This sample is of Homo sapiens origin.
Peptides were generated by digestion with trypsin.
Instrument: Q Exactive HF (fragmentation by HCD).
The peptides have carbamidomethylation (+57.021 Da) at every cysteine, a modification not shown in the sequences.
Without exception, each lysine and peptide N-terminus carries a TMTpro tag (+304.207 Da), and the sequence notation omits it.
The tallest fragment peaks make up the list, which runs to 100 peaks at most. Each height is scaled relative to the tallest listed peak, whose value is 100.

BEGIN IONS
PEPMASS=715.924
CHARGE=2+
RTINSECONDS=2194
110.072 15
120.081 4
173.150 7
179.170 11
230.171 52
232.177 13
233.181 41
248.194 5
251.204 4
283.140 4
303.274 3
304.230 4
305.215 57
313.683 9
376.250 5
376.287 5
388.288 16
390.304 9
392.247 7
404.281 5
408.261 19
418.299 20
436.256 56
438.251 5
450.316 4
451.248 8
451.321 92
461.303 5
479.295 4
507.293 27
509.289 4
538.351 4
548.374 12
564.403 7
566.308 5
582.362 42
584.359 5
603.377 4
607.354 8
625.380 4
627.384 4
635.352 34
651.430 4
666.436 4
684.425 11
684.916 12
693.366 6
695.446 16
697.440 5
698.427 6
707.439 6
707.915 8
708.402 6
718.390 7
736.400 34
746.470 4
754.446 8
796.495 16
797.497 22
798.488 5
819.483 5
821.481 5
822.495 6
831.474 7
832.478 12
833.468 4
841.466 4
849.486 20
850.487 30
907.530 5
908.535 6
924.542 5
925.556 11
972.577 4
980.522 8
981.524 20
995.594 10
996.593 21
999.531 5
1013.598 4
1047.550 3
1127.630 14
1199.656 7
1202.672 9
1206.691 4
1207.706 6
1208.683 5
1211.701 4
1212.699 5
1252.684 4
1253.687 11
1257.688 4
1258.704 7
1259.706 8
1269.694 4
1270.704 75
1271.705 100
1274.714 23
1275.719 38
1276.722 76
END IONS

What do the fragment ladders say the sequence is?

The 2+ precursor ion, m/z 715.924, has neutral mass 1429.833 Da.

y-ion series, C-terminus onward, starting at 19.018 (water plus a proton):
y1 451.321: +432.303 = K(+304.21)
y2 582.362: +131.041 = M
y3 695.446: +113.084 = L/I
y4 796.495: +101.049 = T
y6 995.594: +199.099 = a mass that would fit A + Q
Whole peptide (MH+) minus the last y ion: 435.25 = M with the terminal +304.21

b ladder, read from the N-terminal end, beginning with a proton (1.007):
b1 436.256: +435.249 = M with the terminal +304.21
b2 507.293: +71.037 = A
b3 635.352: +128.059 = Q
b4 736.400: +101.048 = T
b5 849.486: +113.086 = L/I
b6 980.522: +131.036 = M
Mass difference, last b ion to MH+ minus H2O: 432.31 = K(+304.21)

The peptide assignment is MAQTIMK, for which the calculated mass is 1429.828 Da. These steps cannot tell L from I.

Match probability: 99%
Peak identities:
* 451.321 = y1
* 582.362 = y2
* 695.446 = y3
* 796.495 = y4
* 995.594 = y6
* 436.256 = b1
* 507.293 = b2
* 635.352 = b3
* 736.400 = b4
* 849.486 = b5
* 980.522 = b6
* 907.530 = y5-NH3
* 718.390 = b4-H2O
* 831.474 = b5-H2O
* 408.261 = a1
* 479.295 = a2
* 607.354 = a3
* 708.402 = a4
* 305.215 = intact tag
* 908.535 = y5-NH3 isotope